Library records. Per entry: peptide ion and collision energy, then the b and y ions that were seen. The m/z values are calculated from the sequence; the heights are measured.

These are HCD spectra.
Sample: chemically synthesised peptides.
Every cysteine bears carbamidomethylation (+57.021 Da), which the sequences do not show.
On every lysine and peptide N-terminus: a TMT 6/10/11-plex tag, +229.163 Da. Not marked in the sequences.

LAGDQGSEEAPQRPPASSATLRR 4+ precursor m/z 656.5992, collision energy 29
175.12=310 <y1>
222.66=10 <y3^2>
273.18=30 <y4^2>
308.70=20 <y5^2>
331.22=10 <y2>
343.25=130 <b1>
352.21=40 <y6^2>
395.73=20 <y7^2>
414.29=120 <b2>
444.30=20 <y3>
471.31=110 <b3>
479.61=250 <y13^3>
479.78=10 <y9^2>
503.29=929 <y14^3>
528.30=130 <y10^2>
545.35=50 <y4>
546.30=230 <y15^3>
586.34=589 <b4>
589.32=90 <y16^3>
606.35=30 <y11^2>
616.39=20 <y5>
618.33=120 <y17^3>
637.33=110 <y18^3>
670.38=30 <y12^2>
680.02=210 <y19^3>
703.42=20 <y6>
714.40=220 <b5>
718.91=999 <y13^2>
737.37=60 <y21^3>
754.43=400 <y14^2>
761.05=120 <y22^3>
771.42=370 <b6>
784.90=60 <b13^2>
790.45=30 <y7>
817.09=200 <b22^3>
818.95=310 <y15^2>
858.45=210 <b7>
883.47=160 <y16^2>
917.47=20 <b16^2>
926.98=100 <y17^2>
955.50=130 <y18^2>
960.98=20 <b17^2>
987.49=230 <b8>
1004.50=10 <b18^2>
1019.52=20 <y19^2>
1040.02=10 <b19^2>
1055.60=40 <y10>
1090.54=20 <b20^2>
1105.55=20 <y21^2>
1116.54=350 <b9>
1141.07=10 <y22^2>
1147.08=20 <b21^2>
1187.57=90 <b10>

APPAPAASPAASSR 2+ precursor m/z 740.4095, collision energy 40
175.12=130 <y1>
262.15=30 <y2>
301.21=999 <b1>
349.18=30 <y3>
398.26=140 <b2>
420.22=30 <y4>
457.74=310 <y10^2>
493.26=30 <y11^2>
541.78=40 <y12^2>
566.35=150 <b4>
588.31=290 <y6>
590.31=589 <y13^2>
675.34=150 <y7>
734.44=30 <b6>
746.38=170 <y8>
805.48=40 <b7>
817.42=120 <y9>
892.51=50 <b8>
914.47=589 <y10>
985.51=200 <y11>
1082.56=350 <y12>
1179.61=609 <y13>
1305.70=20 <b13>

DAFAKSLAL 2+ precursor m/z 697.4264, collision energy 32
203.14=20 <y2>
345.20=310 <b1>
416.23=140 <b2>
496.30=260 <b5^2>
539.82=350 <b6^2>
563.30=110 <b3>
596.36=879 <b7^2>
631.88=999 <b8^2>
634.34=80 <b4>
760.51=60 <y5>
831.55=60 <y6>
978.62=50 <y7>
1049.66=90 <y8>

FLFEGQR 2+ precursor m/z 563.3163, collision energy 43
175.12=899 <y1>
303.18=50 <y2>
360.20=749 <y3>
377.24=849 <b1>
489.24=100 <y4>
490.32=999 <b2>
636.31=190 <y5>
637.39=589 <b3>
749.39=260 <y6>
766.43=310 <b4>
823.46=140 <b5>

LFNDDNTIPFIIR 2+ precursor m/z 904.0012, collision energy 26
175.12=529 <y1>
288.20=90 <y2>
343.25=709 <b1>
401.29=60 <y3>
490.32=300 <b2>
548.36=40 <y4>
604.37=160 <b3>
645.41=789 <y5>
719.39=829 <b4>
758.49=140 <y6>
834.42=989 <b5>
859.54=90 <y7>
948.46=100 <b6>
973.58=999 <y8>
1049.51=270 <b7>
1088.61=709 <y9>
1162.59=859 <b8>
1203.64=120 <y10>
1259.65=20 <b9>
1317.68=270 <y11>
1406.72=80 <b10>
1464.75=539 <y12>
1519.80=80 <b11>
1632.88=210 <b12>

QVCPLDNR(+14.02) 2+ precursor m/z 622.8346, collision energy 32
189.13=80 <y1>
303.18=999 <y2>
358.23=160 <b1>
418.20=10 <y3>
457.30=110 <b2>
617.33=180 <b3>
628.34=70 <y5>
788.37=60 <y6>
827.46=30 <b5>
887.44=80 <y7>
942.49=460 <b6>
1056.53=40 <b7>

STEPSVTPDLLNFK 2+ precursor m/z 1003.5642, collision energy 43
317.20=579 <b1>
376.28=519 <y1>
418.25=539 <b2>
523.34=470 <y2>
547.29=999 <b3>
637.39=390 <y3>
638.38=70 <y9^2>
644.35=130 <b4>
731.38=410 <b5>
750.47=170 <y4>
830.45=240 <b6>
863.56=190 <y5>
931.49=200 <b7>
978.58=30 <y6>
1075.63=240 <y7>
1143.57=180 <b9>
1176.68=50 <y8>
1256.66=20 <b10>
1459.84=40 <y11>
1483.78=20 <b12>

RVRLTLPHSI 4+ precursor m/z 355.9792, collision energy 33
110.07=749 <immonium H>
132.10=180 <y1>
193.64=20 <b1^2>
214.49=20 <b3^3>
219.13=210 <y2>
243.17=50 <b2^2>
285.86=190 <b5^3>
321.22=50 <b3^2>
323.56=340 <b6^3>
355.91=669 <b7^3>
356.19=20 <y3>
377.77=10 <b4^2>
401.59=100 <b8^3>
428.29=210 <b5^2>
430.60=120 <b9^3>
453.25=20 <y4>
484.83=999 <b6^2>
485.34=420 <b2>
533.36=180 <b7^2>

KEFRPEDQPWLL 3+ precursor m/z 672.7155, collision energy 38
132.10=70 <y1>
245.19=140 <y2>
358.74=30 <b2^2>
510.32=50 <b4^2>
558.85=20 <b5^2>
587.43=30 <b1>
623.37=60 <b6^2>
680.88=999 <b7^2>
716.47=40 <b2>
744.91=969 <b8^2>
793.44=200 <b9^2>
886.48=280 <b10^2>
943.02=30 <b11^2>
1360.76=10 <b7>

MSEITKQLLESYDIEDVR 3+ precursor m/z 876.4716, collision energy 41
175.12=280 <y1>
274.19=999 <y2>
361.21=100 <b1>
389.21=50 <y3>
448.24=60 <b2>
518.26=10 <y4>
574.84=90 <b6^2>
577.29=190 <b3>
631.34=160 <y5>
638.87=190 <b7^2>
690.37=80 <b4>
695.41=110 <b8^2>
746.37=20 <y6>
751.95=60 <b9^2>
791.42=40 <b5>
816.48=50 <b10^2>
859.99=20 <b11^2>
996.46=40 <y8>
999.04=50 <b13^2>
1125.51=20 <y9>
1238.59=20 <y10>
1351.67=20 <y11>

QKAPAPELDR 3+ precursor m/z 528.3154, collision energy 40
175.12=999 <y1>
290.15=40 <y2>
315.17=30 <y5^2>
358.25=310 <b2^2>
393.77=390 <b3^2>
403.23=190 <y3>
442.29=70 <b4^2>
477.81=549 <b5^2>
526.34=20 <b6^2>
532.27=40 <y4>
590.86=340 <b7^2>
613.36=110 <y9^2>
647.40=40 <b8^2>
700.36=60 <y6>
704.91=190 <b9^2>
786.52=50 <b3>
797.42=380 <y7>
868.45=150 <y8>
954.61=40 <b5>

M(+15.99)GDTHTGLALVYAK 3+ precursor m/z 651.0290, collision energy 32
376.28=404 <y1>
394.18=131 <b5^2>
444.71=155 <b6^2>
447.31=416 <y2>
473.22=452 <b7^2>
529.76=559 <b8^2>
549.25=155 <b3>
565.28=999 <b9^2>
610.38=951 <y3>
621.82=285 <b10^2>
650.30=71 <b4>
671.36=83 <b11^2>
709.44=547 <y4>
787.36=83 <b5>
822.53=321 <y5>
893.57=238 <y6>
1006.65=36 <y7>
1063.67=71 <y8>
1129.55=24 <b9>
1164.72=36 <y9>

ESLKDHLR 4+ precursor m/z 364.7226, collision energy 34
175.12=639 <y1>
213.13=589 <y3^2>
270.65=110 <y4^2>
288.20=999 <y2>
299.85=80 <y5^3>
337.55=40 <y6^3>
390.23=80 <b6^3>
425.26=809 <y3>
427.92=80 <b7^3>
446.24=689 <b2>
449.28=400 <y5^2>
458.80=190 <b4^2>
505.82=100 <y6^2>
516.31=380 <b5^2>
540.29=490 <y4>
584.84=60 <b6^2>